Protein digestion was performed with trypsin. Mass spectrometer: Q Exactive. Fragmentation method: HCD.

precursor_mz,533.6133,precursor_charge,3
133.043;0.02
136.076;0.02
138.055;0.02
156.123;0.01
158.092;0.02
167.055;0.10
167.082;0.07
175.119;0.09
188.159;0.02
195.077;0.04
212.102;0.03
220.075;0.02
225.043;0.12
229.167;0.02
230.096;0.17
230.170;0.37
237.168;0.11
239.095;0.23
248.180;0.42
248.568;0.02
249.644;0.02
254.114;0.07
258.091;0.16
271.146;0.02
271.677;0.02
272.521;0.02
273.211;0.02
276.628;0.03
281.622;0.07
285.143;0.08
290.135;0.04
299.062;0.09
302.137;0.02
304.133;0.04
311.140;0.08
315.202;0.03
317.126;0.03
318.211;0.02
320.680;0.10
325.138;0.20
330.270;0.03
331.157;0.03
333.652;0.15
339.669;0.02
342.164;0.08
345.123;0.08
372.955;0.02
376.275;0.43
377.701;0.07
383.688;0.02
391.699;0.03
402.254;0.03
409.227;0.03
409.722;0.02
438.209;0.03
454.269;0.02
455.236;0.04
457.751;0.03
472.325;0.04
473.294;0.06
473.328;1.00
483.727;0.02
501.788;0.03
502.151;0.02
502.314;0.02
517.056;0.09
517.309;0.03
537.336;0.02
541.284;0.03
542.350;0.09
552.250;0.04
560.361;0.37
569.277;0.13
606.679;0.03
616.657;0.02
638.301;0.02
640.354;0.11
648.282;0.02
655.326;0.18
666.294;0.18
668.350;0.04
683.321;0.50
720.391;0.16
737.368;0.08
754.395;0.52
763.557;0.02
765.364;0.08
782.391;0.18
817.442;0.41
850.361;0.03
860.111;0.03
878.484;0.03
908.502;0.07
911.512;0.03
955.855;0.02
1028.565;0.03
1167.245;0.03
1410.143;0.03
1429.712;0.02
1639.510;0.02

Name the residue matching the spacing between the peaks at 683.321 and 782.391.
The residue mass of valine (V) is 99.068, which matches the gap of 99.070.

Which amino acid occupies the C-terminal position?
K, that is, lysine.

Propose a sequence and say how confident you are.
NPSRNNVPC(cam)SPK(tmt)
Estimated confidence: near certain, 99%

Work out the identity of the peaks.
{"y2": 473.33, "a7": 754.40, "b6": 683.32, "y1": 376.28, "y5": 817.44, "cleaved tag": 230.17, "y3": 560.36, "a6": 655.33, "b7": 782.39, "b6-NH3": 666.29, "internal-PC(cam)-CO": 230.10, "internal-PC(cam)": 258.09, "y4": 720.39, "b6-NH3++": 333.65, "b5": 569.28, "y2++": 237.17, "y3-H2O": 542.35, "internal-PC(cam)S": 345.12, "b7-NH3": 765.36, "b5++": 285.14, "b6++": 342.16, "internal-PSRNNV": 668.35, "b5-NH3": 552.25, "b2-NH3": 195.08, "b4": 455.24, "b5-NH3++": 276.63, "y5++": 409.23, "a5": 541.28, "b4-NH3": 438.21, "b7++": 391.70, "b2": 212.10, "imm(C(cam))": 133.04, "y3-H2O++": 271.68}